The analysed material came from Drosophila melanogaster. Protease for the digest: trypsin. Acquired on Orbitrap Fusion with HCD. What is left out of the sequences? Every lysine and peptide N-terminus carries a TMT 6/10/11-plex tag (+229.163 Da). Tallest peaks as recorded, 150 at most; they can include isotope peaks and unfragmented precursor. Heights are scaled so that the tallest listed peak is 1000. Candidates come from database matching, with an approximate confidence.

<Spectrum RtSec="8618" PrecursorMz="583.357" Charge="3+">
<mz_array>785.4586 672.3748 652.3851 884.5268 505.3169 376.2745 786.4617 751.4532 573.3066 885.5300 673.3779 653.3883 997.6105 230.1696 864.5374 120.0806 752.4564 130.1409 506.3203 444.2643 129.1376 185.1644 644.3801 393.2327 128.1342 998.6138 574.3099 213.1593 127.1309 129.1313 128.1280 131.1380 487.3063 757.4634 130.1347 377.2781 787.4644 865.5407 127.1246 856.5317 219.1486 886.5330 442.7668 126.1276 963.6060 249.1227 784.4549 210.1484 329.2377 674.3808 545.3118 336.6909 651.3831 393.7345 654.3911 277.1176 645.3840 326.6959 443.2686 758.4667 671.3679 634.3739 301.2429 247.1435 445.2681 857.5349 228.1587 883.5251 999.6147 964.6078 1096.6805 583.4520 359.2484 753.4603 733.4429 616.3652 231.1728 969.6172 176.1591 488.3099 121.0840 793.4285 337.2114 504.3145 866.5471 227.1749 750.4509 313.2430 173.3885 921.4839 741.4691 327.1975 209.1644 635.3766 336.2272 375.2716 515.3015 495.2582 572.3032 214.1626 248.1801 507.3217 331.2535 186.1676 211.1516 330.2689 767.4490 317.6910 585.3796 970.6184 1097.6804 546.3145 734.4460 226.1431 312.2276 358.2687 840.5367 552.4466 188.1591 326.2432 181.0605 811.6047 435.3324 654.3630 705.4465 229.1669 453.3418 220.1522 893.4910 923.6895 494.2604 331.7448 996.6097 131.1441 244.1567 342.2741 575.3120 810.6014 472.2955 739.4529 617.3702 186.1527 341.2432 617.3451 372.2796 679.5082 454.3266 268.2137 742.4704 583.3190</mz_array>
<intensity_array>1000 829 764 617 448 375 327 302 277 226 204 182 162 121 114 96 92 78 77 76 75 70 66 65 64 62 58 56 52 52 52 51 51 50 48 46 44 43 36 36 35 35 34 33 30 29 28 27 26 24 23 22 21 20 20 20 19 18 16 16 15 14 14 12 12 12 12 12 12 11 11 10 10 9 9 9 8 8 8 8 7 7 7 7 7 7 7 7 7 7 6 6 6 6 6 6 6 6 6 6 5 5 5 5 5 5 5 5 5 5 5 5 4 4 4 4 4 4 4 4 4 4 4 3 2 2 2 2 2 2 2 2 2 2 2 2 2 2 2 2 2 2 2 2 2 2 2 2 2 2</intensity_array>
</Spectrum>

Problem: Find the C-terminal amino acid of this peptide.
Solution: Lysine, written K.

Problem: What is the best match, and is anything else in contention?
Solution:
1) VDEVIVLVFEK (99%)

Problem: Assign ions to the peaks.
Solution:
785.46	b5
672.37	b4
652.39	y3
884.53	b6
505.32	y2
376.27	y1
786.46	b5 isotope
751.45	y4
573.31	b3
885.53	b6 isotope
673.38	b4 isotope
653.39	y3 isotope
997.61	b7
230.17	cleaved tag
864.54	y5
120.08	Imm-F
752.46	y4 isotope
130.14	tag reporter
506.32	y2 isotope
444.26	b2
129.14	tag reporter
185.16	VI-CO internal
644.38	a4
128.13	tag reporter
998.61	b7 isotope
574.31	b3 isotope
213.16	VI internal
127.13	tag reporter
129.13	tag reporter
128.13	tag reporter
131.14	tag reporter
487.31	y2-H2O
757.46	a5
130.13	tag reporter
377.28	y1 isotope
787.46	b5 2nd isotope
865.54	y5 isotope
127.12	tag reporter
856.53	a6
219.15	VF-CO internal
886.53	b6 2nd isotope
126.13	tag reporter
963.61	y6
249.12	FE-CO internal
329.24	b1
674.38	b4 2nd isotope
545.31	a3
654.39	y3 2nd isotope
277.12	FE internal
645.38	a4 isotope
326.70	y3 2+
758.47	a5 isotope
634.37	y3-H2O
301.24	a1
247.14	VF internal
445.27	b2 isotope
857.53	a6 isotope
999.61	b7 2nd isotope
964.61	y6 isotope
1096.68	b8
359.25	y1-NH3
753.46	y4 2nd isotope
733.44	y4-H2O
231.17	cleaved tag isotope
969.62	a7
488.31	y2-H2O isotope
121.08	Imm-F isotope
866.55	y5 2nd isotope
327.20	y3 2+ isotope
635.38	y3-H2O isotope
214.16	VI internal isotope
507.32	y2 2nd isotope
186.17	VI-CO internal isotope
767.45	b5-H2O
317.69	y3-H2O 2+
970.62	a7 isotope
1097.68	b8 isotope
546.31	a3 isotope
734.45	y4-H2O isotope
312.23	VIV internal
326.24	IVL internal
654.36	b4-H2O
220.15	VF-CO internal isotope
131.14	tag reporter
244.16	y2-H2O 2+
575.31	b3 2nd isotope

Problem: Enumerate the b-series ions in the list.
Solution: b1, b2, b3, b4, b5, b6, b7 and b8.